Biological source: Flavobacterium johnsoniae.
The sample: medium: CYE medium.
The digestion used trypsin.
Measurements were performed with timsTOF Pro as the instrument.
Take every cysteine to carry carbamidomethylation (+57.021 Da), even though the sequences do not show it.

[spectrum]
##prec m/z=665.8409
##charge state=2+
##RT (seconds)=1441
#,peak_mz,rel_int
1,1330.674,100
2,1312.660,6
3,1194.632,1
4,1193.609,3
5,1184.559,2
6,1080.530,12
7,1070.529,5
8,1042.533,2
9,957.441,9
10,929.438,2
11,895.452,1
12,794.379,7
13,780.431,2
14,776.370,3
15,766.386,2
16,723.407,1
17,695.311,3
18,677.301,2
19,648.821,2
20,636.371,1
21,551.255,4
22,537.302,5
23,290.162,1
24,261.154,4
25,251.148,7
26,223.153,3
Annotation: 223.153 -> a2; 251.148 -> b2; 261.154 -> y2; 290.162 -> b3-H2O; 537.302 -> y4; 551.255 -> b5; 636.371 -> y5; 677.301 -> b7-H2O; 695.311 -> b7; 723.407 -> y6; 766.386 -> a8; 776.370 -> b8-H2O; 780.431 -> y7; 794.379 -> b8; 895.452 -> y8; 957.441 -> b9; 1042.533 -> a10; 1070.529 -> b10; 1080.530 -> y10; 1184.559 -> b11; 1193.609 -> y11; 1330.674 -> precursor
Possible sequences:
1) HLGQDGSVYLNK [99%]
Calculated mass: 1329.6677 Da
Mass error: -0.4 ppm
Intensity explained: 94%
Residues the ladder does not order: G3-Q4